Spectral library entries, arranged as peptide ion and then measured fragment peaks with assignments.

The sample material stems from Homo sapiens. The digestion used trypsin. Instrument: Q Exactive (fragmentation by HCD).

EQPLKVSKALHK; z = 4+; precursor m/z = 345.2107
110.072|29% <imm. H> / 120.081|25% / 129.066|35% / 129.102|100% <y1-H2O> / 130.065|7% / 130.086|25% <y1-NH3>
136.075|4% / 141.102|3% / 147.113|31% <y1> / 169.097|3% / 175.119|15% / 183.149|19%
186.123|5% / 192.099|6% / 195.075|8% / 195.113|11% / 199.181|16% / 204.135|16%
209.140|9% / 212.103|9% / 212.139|5% / 214.119|5% / 216.133|3% / 227.175|5%
234.123|19% / 237.134|7% / 240.098|12% <b2-H2O> / 242.186|6% / 251.151|5% / 260.197|5%
262.118|2% / 266.162|5% <y2-H2O> / 283.637|4% / 284.172|5% <y2> / 292.129|7% / 292.643|3%
322.188|3% <int ALH> / 335.668|6% / 342.216|5% <y6²⁺> / 352.206|4% / 359.699|9% / 368.241|10%
371.234|5% / 374.243|9% <y10³⁺> / 378.688|7% / 399.694|10% / 408.206|7% / 417.245|11%
450.280|5% <y4-H2O> / 451.277|3% / 455.797|6% <y8²⁺> / 462.231|24% / 468.299|9% <y4> / 468.773|12%
496.817|4% / 503.336|3% <y9-H2O²⁺> / 512.339|7% <y9²⁺> / 537.313|3% / 571.320|11% / 636.379|3%
655.317|6% / 665.384|7% / 728.372|5% / 782.486|3% <y7>
Confidence: very strong, 99%

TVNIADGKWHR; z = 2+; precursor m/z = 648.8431
110.071|13% <imm. H> / 120.081|17% / 129.102|87% / 130.086|8% / 136.076|13% / 141.101|3%
147.113|13% / 155.117|9% / 173.129|100% <a2> / 175.119|49% <y1> / 183.112|9% <b2-H2O> / 186.123|8% <int GK>
199.107|3% / 200.139|42% <int NI-CO> / 201.123|40% <b2> / 209.092|7% / 214.118|6% <int VN> / 226.118|15%
228.134|20% <int NI> / 240.134|5% / 243.145|3% / 246.127|14% / 258.145|3% / 274.122|6%
297.155|3% <b3-H2O> / 299.171|3% <int NIA> / 312.178|14% <y2> / 315.166|68% <b3> / 372.224|9% / 375.168|3%
400.258|4% <a4> / 428.248|6% <b4> / 435.223|8% <y7²⁺> / 491.765|9% <y8²⁺> / 494.748|3% / 495.249|6%
498.259|14% <y3> / 502.227|3% / 540.276|3% <y9-NH3²⁺> / 548.786|36% <y9²⁺> / 549.936|3% / 587.290|3%
590.799|3% / 598.322|6% <y10²⁺> / 603.801|3% / 608.797|13% / 616.309|8% / 630.328|7%
639.312|6% / 639.820|8% / 642.328|4% / 642.664|3% / 683.373|46% <y5> / 798.400|30% <y6>
838.392|7% / 851.426|3% <y7-H2O> / 869.437|80% <y7> / 921.512|3% / 937.459|7% / 982.519|18% <y8>
1052.490|10% / 1053.487|13% / 1079.533|8% <y9-NH3> / 1096.565|47% <y9>
Confidence: very strong, 99%

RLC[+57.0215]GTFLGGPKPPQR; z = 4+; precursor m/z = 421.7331
110.071|5% / 112.087|4% <imm. R-NH3> / 120.081|80% <imm. F> / 127.086|8% <b2-NH3²⁺> / 129.102|47% / 131.081|4%
133.042|5% <imm. C(cam)> / 136.076|41% / 143.118|9% / 147.113|9% / 155.081|6% <int GP> / 157.097|22%
157.108|3% <y1-H2O> / 175.119|21% <y1> / 185.092|16% / 203.120|6% / 212.102|6% <int GGP> / 215.615|6% <b3²⁺>
226.155|55% <int PK> / 233.164|12% / 235.144|25% / 244.166|21% / 249.145|7% <y4²⁺> / 263.138|8%
270.192|8% <b2> / 271.647|14% / 283.175|6% <int GPK> / 286.147|5% <y2-NH3> / 287.219|5% / 303.176|8% <y2>
339.213|5% / 345.181|25% / 361.718|8% <y6²⁺> / 378.237|25% / 390.229|12% <y7²⁺> / 400.230|14% <y3>
412.563|7% / 416.262|12% / 418.740|100% <y8²⁺> / 430.222|7% <b3> / 454.897|5% / 459.250|5% <a4>
475.282|37% <y9²⁺> / 480.260|7% <y4-NH3> / 487.243|14% <b4> / 497.283|96% <y4> / 500.257|6% / 529.271|3%
544.268|8% / 548.816|13% <y10²⁺> / 560.297|8% <a5> / 570.279|14% <b5-H2O> / 579.325|34% / 588.292|26% <b5>
625.378|7% <y5> / 658.412|17% / 663.342|5% / 689.354|5% / 707.362|20% <a6> / 717.353|9% <b6-H2O>
722.431|3% <y6> / 735.359|26% <b6> / 742.390|10% / 836.476|8% <y8>
Confidence: very strong, 99%

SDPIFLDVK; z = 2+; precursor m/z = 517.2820
110.071|10% / 115.050|15% / 120.081|33% <imm. F> / 129.102|76% <y1-H2O> / 130.065|7% / 130.086|22% <y1-NH3>
131.081|9% / 132.080|5% / 136.076|18% / 143.118|9% / 147.113|45% <y1> / 157.061|48%
159.091|13% / 169.133|6% / 170.060|8% / 173.128|35% / 175.071|31% <a2> / 175.119|18%
183.149|100% / 186.126|4% / 187.144|8% / 199.180|9% / 201.123|16% / 203.066|27% <b2>
203.103|5% / 211.144|48% / 211.179|4% / 213.086|5% / 215.139|10% / 226.118|5%
228.170|9% <y2-H2O> / 229.118|4% / 233.165|9% / 241.133|10% / 243.132|10% / 244.165|4%
246.181|89% <y2> / 258.161|10% / 261.158|16% / 288.201|6% / 300.119|9% <b3> / 316.151|4%
326.172|4% <int DPI> / 358.212|20% <int PIF> / 361.207|16% <y3> / 376.187|25% <int FLD> / 416.253|41% <y7²⁺> / 447.261|6%
471.298|6% <int PIFL> / 473.240|4% <int DPIF> / 474.293|13% <y4> / 475.253|5% <int FLDV> / 489.269|5% <int IFLD> / 503.293|16%
558.328|4% / 586.323|39% <int PIFLD> / 618.823|4% / 621.360|83% <y5> / 726.367|5% / 734.443|31% <y6>
746.449|10% / 817.413|5% / 831.496|32% <y7> / 1008.526|6%
Confidence: very strong, 99%

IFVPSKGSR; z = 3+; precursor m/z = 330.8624
110.071|2% / 112.087|1% <imm. R-NH3> / 116.070|1% / 120.081|61% <imm. F> / 129.102|29% / 130.086|4%
136.075|1% / 147.113|5% / 157.097|7% <int PS-CO> / 169.133|3% <int VP-CO> / 175.119|6% <y1> / 185.092|7% <int PS>
197.128|3% <int VP> / 216.134|2% <int SK> / 219.149|44% <int FV-CO> / 224.137|2% <y4²⁺> / 226.118|2% / 233.165|16% <a2>
239.150|3% / 247.144|8% <int FV> / 248.161|1% / 260.197|1% / 261.160|7% <b2> / 267.653|3% <y5²⁺>
307.174|4% <y6-H2O²⁺> / 313.187|3% <int PSK> / 316.179|100% <y6²⁺> / 319.172|15% <y3> / 347.228|1% / 356.709|1%
365.713|7% <y7²⁺> / 387.197|2% / 447.267|14% <y4> / 516.290|4% <y5-H2O> / 534.299|32% <y5> / 544.283|3%
571.320|1% / 613.341|4% <y6-H2O> / 614.330|4% <y6-NH3> / 631.271|1% / 631.352|69% <y6>
Confidence: very strong, 99%

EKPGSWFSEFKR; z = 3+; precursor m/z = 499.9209
120.081|20% <imm. F> / 127.087|5% <int PG-CO> / 129.102|100% / 129.112|1% <imm. R> / 130.065|5% / 136.076|1%
139.087|3% / 155.082|13% <int PG> / 159.092|9% <imm. W> / 175.119|14% <y1> / 195.113|1% / 214.118|2%
222.124|11% / 224.103|2% <int PGS-H2O> / 225.644|2% <y3²⁺> / 240.134|31% <b2-H2O> / 242.114|12% <int PGS> / 246.124|2% <int SW-CO>
274.118|2% <int SW> / 281.161|1% <y4-H2O²⁺> / 303.214|3% <y2> / 306.161|1% / 333.683|2% <y5²⁺> / 382.189|2%
400.199|7% / 407.218|3% <y6²⁺> / 410.184|3% / 414.209|6% <y10³⁺> / 428.194|4% <int PGSW> / 450.283|10% <y3>
491.746|2% <y7-NH3²⁺> / 494.254|1% / 534.770|2% <y8-H2O²⁺> / 543.768|3% <y8²⁺> / 544.276|2% / 547.269|3%
557.250|2% / 572.283|6% <y9²⁺> / 579.325|7% <y4> / 600.292|2% / 611.803|6% <y10-H2O²⁺> / 620.810|31% <y10²⁺>
648.351|1% <y5-H2O> / 649.329|1% <y5-NH3> / 666.357|28% <y5> / 685.338|2% / 813.425|21% <y6> / 999.501|5% <y7>
1086.536|6% <y8> / 1143.555|12% <y9>
Confidence: very strong, 99%